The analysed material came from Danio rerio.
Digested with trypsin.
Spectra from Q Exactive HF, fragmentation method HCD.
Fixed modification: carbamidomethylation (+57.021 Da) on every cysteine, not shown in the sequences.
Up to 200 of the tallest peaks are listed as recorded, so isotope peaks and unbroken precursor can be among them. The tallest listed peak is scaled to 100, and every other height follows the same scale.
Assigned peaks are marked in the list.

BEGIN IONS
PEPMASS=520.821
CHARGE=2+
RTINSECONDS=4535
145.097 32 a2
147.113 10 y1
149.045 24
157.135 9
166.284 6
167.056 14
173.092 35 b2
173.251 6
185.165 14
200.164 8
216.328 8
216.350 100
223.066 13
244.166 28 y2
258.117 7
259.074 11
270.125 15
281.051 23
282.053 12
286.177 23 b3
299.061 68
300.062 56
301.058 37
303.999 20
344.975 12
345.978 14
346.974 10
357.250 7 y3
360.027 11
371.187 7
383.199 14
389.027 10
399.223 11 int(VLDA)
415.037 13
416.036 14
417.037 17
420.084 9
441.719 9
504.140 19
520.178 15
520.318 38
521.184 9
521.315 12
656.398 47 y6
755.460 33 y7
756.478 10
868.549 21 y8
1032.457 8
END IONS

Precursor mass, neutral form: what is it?
The value is 1039.627 Da, the product of (m/z − 1.00728) and 2.

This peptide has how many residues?
10 residues in total.

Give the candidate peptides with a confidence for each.
TALVLDALPK [firm]